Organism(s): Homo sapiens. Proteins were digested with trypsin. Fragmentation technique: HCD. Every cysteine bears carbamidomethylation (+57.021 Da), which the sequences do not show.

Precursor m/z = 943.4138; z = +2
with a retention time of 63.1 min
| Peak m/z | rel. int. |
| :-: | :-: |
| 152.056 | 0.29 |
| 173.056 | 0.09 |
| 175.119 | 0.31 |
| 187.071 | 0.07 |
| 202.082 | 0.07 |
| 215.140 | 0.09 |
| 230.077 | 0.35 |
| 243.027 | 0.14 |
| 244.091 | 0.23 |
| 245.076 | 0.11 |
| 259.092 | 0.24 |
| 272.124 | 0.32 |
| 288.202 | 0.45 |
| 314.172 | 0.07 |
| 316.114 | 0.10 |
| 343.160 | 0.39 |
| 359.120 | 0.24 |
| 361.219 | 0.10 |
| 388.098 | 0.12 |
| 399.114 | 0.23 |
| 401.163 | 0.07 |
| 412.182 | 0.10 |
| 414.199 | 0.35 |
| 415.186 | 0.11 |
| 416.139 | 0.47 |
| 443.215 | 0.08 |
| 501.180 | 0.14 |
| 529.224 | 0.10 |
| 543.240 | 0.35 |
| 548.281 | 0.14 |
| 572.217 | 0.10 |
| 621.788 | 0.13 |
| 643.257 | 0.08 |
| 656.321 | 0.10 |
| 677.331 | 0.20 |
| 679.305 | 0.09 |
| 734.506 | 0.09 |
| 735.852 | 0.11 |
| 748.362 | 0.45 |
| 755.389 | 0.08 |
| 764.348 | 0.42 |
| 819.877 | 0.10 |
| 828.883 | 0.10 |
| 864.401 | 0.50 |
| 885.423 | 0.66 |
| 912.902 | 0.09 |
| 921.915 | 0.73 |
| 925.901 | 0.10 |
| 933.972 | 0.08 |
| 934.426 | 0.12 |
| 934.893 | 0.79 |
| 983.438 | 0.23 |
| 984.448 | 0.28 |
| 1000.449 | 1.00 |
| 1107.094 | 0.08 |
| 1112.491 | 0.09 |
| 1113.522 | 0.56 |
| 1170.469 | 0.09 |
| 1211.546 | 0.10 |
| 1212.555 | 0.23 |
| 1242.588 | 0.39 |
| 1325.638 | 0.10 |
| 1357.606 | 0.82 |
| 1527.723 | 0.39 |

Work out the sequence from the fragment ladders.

The precursor has m/z 943.4138 and charge 2+, which gives a neutral mass of 1884.813 Da.

y series (read from the C-terminus; start 19.018, water plus a proton):
y1 175.119: +156.101 = R
y2 288.202: +113.083 = L/I
y4 548.281: +260.079 = perhaps E + M (order unknown)
y5 677.331: +129.050 = E
y6 748.362: +71.031 = A
y7 885.423: +137.061 = H
y8 1000.449: +115.026 = D
y9 1113.522: +113.073 = L/I
y11 1357.606: +244.084 = perhaps D + E, or M(+15.99) + P (order unknown)
y13 1527.723: +170.117 = perhaps A + V, or G + L/I (order unknown)
MH+ - last y ion: 358.10 = an open gap

The b ladder begins at 1.007 (a proton) and is read from the N-terminus:
b2 230.077: +229.070 = perhaps D + N (order unknown)
b3 359.120: +129.043 = E
b4 416.139: +57.019 = G
b5 529.224: +113.085 = L/I

Together the steps give [229.070 Da]EGL[244.084 Da]LDHAE[260.079 Da]LR, with each open stretch written as its mass. Leu and Ile weigh the same, so both are written L.

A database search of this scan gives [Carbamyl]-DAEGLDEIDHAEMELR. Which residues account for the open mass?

229.070: [Carbamyl]-DA, 229.070 by calculation
244.084: DE, 244.070 by calculation
260.079: ME, 260.083 by calculation
Peptide mass: 1884.816 Da (calculated).

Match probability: 0.99
Matched peaks: 175.119 (y_1 +R), 288.202 (y_2 +L), 548.281 (y_4 +ME), 677.331 (y_5 +E), 748.362 (y_6 +A), 885.423 (y_7 +H), 1000.449 (y_8 +D), 1113.522 (y_9 +I), 1242.588 (y_10 +E), 621.788 (y_10 2+), 1357.606 (y_11 +D), 679.305 (y_11 2+), 735.852 (y_12 2+ +L), 1527.723 (y_13 +G), 764.348 (y_13 2+), 828.883 (y_14 2+ +E), 864.401 (y_15 2+ +A), 230.077 (b_2 +[Carbamyl]-DA), 359.120 (b_3 +E), 416.139 (b_4 +G), 529.224 (b_5 +L), 983.438 (y_8-NH3), 819.877 (y_14-H2O 2+), 202.082 (a_2), 934.426 (p-H2O 2+), 934.893 (p-NH3 2+), 187.071 (EG internal), 245.076 (DE internal), 984.448 (y_8-NH3 M+1)